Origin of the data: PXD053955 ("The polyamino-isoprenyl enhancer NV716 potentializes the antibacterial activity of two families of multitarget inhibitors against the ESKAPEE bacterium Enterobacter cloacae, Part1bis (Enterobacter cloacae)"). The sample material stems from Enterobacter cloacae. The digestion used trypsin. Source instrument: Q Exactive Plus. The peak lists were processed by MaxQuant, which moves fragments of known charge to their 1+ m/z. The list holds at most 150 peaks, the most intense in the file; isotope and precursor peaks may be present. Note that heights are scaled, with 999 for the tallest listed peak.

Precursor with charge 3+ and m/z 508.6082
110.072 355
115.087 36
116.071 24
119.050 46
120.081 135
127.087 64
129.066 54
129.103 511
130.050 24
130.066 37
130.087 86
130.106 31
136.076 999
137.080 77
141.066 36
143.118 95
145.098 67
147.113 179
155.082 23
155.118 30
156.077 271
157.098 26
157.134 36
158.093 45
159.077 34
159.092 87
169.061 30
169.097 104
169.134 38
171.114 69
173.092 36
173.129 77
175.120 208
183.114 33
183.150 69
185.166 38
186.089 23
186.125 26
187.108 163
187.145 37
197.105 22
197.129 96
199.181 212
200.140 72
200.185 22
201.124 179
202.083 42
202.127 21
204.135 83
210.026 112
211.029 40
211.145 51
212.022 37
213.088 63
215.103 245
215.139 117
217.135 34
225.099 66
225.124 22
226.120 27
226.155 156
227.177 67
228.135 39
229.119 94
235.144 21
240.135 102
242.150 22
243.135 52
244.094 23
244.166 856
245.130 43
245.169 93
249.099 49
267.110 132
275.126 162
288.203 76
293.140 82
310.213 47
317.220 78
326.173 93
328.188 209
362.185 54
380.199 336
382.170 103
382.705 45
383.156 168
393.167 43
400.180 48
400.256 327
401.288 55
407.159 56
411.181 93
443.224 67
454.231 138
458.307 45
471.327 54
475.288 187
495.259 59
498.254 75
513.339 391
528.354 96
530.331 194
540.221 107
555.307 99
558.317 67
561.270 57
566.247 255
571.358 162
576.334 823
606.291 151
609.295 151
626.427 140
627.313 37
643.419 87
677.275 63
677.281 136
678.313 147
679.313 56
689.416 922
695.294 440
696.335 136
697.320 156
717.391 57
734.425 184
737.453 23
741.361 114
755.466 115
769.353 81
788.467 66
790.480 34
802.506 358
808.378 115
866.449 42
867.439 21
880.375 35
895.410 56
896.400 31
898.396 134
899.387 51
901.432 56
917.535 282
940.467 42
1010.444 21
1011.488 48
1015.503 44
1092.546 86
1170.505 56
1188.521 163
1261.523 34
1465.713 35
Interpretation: AKQDYYEILGVPK, confident, 99%
Modified residues: none
Formula: C71H110N16O21
Theoretical neutral mass: 1522.8031 Da
Intensity explained: 27%
Protein: Chaperone protein DnaJ (dnaJ, A0A7H8U950)
Organism: Enterobacter cloacae
Precursor neutral mass: 1522.803 Da
Peaks accounted for: 129.103 y1-H2O, 130.087 y1-NH3, 136.076 imm Y, 137.080 imm Y isotope, 147.113 y1, 183.114 b2-NH3, 200.140 b2, 226.155 y2-H2O, 244.166 y2, 245.169 y2 isotope, 400.256 y4, 407.159 internal-QDY, 443.224 b4, 513.339 y5, 606.291 b5, 626.427 y6, 737.453 y7-H2O, 741.361 a6, 755.466 y7, 769.353 b6, 880.375 b7-H2O, 898.396 b7, 1011.488 b8